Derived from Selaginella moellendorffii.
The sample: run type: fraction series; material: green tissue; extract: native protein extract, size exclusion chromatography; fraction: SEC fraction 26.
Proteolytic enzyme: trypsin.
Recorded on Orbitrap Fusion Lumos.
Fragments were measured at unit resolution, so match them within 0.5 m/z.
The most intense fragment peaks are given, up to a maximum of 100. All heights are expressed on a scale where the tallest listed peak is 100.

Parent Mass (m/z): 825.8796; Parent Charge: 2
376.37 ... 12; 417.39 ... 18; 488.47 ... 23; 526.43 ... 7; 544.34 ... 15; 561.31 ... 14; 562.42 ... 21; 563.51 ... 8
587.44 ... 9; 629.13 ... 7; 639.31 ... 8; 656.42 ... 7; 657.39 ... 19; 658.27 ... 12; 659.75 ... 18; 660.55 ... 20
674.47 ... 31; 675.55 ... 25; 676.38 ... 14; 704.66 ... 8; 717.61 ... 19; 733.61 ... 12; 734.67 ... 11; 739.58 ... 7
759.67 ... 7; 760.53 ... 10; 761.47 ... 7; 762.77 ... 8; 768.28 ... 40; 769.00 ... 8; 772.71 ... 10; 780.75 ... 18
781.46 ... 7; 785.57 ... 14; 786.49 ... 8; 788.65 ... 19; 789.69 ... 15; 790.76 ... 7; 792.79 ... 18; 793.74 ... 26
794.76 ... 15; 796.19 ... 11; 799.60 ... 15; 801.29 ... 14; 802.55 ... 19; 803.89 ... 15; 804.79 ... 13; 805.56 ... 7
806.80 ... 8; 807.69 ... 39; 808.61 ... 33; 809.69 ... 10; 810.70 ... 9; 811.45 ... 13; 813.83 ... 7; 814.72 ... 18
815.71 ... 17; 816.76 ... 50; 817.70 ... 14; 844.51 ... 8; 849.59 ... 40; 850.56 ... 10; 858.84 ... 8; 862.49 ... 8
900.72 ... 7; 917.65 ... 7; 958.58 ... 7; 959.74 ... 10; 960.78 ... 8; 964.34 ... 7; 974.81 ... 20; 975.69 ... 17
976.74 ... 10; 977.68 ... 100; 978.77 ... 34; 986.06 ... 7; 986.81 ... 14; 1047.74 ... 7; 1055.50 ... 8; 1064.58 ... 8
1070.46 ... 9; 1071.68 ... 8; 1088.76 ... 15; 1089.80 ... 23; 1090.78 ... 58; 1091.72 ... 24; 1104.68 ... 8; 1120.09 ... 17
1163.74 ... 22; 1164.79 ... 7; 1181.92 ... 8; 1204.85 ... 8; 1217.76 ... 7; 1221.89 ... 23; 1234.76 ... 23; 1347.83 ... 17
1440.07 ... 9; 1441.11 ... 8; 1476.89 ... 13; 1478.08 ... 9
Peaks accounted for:
417.39 y3
488.47 y4
544.34 b5-NH3
561.31 b5
587.44 y5
656.42 b6-H2O
657.39 b6-NH3
674.47 b6
733.61 y12++
785.57 b7-NH3
786.49 b7-NH3 isotope
802.55 b7
816.76 p-H2O++
849.59 y7
850.56 y7 isotope
917.65 b8
977.68 y8
978.77 y8 isotope
1064.58 b9
1090.78 y9
1091.72 y9 isotope
1163.74 b10
1164.79 b10 isotope
1217.76 b11-NH3
1221.89 y10
1234.76 b11
1347.83 b12
1476.89 b13
1478.08 b13 isotope
Proposed peptide: ANDEMIQDM(+15.99)VALER
Match confidence: 99%
Runners-up: none found
Molecular formula: C66H111N19O26S2 | Theoretical neutral mass: 1649.7389 Da | Matched intensity: 41% | Cleavages seen: 11 of 13 | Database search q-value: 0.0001 | Neutral mass: 1649.745 Da